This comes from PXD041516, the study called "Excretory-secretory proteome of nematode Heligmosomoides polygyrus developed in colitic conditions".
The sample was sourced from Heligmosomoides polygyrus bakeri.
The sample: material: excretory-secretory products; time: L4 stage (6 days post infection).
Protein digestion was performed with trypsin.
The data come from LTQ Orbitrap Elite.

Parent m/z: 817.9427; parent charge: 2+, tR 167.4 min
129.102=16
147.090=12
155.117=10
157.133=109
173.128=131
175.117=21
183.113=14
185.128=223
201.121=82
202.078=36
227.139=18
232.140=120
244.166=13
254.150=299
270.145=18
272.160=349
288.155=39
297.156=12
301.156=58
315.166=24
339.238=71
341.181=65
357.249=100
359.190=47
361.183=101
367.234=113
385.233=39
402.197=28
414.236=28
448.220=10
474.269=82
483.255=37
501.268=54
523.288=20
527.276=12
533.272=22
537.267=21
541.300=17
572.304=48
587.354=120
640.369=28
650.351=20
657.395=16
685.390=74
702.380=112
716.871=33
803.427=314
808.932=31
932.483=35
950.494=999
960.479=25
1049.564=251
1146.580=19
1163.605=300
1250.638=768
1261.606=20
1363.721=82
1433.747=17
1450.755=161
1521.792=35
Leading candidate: IASISNVFTDLLQ[+0.9840]GR
Estimated confidence: 99%
Chemical formula: C72H119N19O24; Theoretical neutral mass: 1633.8675 Da; Mass error: +2.0 ppm; Explained intensity: 83%; Residues whose order the peaks leave open: none
Ion assignments:
129.102=16 "none"
147.090=12 "none"
155.117=10 "none"
157.133=109 "a2"
173.128=131 "none"
175.117=21 "y1"
183.113=14 "none"
185.128=223 "b2"
201.121=82 "none"
202.078=36 "none"
227.139=18 "none"
232.140=120 "y2"
244.166=13 "a3"
254.150=299 "b3-H2O"
270.145=18 "SIS-H2O internal"
272.160=349 "b3"
288.155=39 "SIS internal"
297.156=12 "ISN-H2O internal"
301.156=58 "none"
315.166=24 "ISN internal"
339.238=71 "none"
341.181=65 "none"
357.249=100 "none"
359.190=47 "ASIS internal"
361.183=101 "y3"
367.234=113 "b4-H2O"
385.233=39 "none"
402.197=28 "SISN internal"
414.236=28 "ISNV internal"
448.220=10 "SNVF internal"
474.269=82 "y4"
483.255=37 "none"
501.268=54 "none"
523.288=20 "none"
527.276=12 "none"
533.272=22 "none"
537.267=21 "none"
541.300=17 "none"
572.304=48 "none"
587.354=120 "y5"
640.369=28 "none"
650.351=20 "none"
657.395=16 "a7"
685.390=74 "b7"
702.380=112 "y6"
716.871=33 "y13-H2O^2+"
803.427=314 "y7"
808.932=31 "p-H2O^2+"
932.483=35 "y8-H2O"
950.494=999 "y8"
960.479=25 "none"
1049.564=251 "y9"
1146.580=19 "y10-NH3"
1163.605=300 "y10"
1250.638=768 "y11"
1261.606=20 "none"
1363.721=82 "y12"
1433.747=17 "none"
1450.755=161 "y13"
1521.792=35 "y14"